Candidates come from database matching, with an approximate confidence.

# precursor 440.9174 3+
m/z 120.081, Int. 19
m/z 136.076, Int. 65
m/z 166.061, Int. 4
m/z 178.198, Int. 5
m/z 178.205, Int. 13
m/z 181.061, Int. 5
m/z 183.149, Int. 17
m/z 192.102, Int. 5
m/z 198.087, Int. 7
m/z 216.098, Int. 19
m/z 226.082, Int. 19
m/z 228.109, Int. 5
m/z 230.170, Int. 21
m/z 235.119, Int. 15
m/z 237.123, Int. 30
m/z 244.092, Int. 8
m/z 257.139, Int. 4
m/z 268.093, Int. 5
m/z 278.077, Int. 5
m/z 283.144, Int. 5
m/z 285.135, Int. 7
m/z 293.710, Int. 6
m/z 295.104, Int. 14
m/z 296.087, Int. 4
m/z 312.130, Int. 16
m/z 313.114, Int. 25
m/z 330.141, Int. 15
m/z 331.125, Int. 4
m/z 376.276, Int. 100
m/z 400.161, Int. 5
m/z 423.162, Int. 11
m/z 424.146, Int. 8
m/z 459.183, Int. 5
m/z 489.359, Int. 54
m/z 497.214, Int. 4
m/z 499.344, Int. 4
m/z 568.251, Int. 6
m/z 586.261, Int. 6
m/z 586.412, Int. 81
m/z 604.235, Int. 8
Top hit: ENSQYLPIK(tmt)
Confidence: high, 99%
Calculated monoisotopic mass: 1319.7288 Da
Precursor error: +1.2 ppm
Share of listed intensity explained: 68%
Bonds covered: 6 of 8
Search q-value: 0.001
Protein match: Complement C5 (C5, P06684)
Protein positions: 1124-1132
Residues whose order the peaks leave open: E1-N2, Y5-L6
Interpreted peaks: 136.076 (immonium Y); 216.098 (a2+); 226.082 (b2-H2O+); 230.170 (tag ion); 244.092 (b2+); 293.710 (y3++); 312.130 (int NSQ-H2O); 313.114 (b3-H2O+); 330.141 (int NSQ); 331.125 (b3+); 376.276 (y1+); 459.183 (b4+); 489.359 (y2+); 586.412 (y3+); 604.235 (b5-H2O+)

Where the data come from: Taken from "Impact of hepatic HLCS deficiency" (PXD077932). Taxon: Mus musculus. Liver lysed in 8 M urea/TEAB, digested with LysC and trypsin, TMT 10-plex labelled, basic pH reverse-phase fractionation into 24 fractions, each run 2 h on Easy nLC 1200 with Orbitrap Fusion Lumos, HCD MS2. The sample: run type: fraction series; material: liver; genotype: Hlcs floxed; time: 24 h fasted; tmt mix: eGFP-injected control and iCre-injected Hlcs liver knockout; fraction: 17. Digested with trypsin. Fragment spectra were generated by HCD and measured on Orbitrap Fusion Lumos.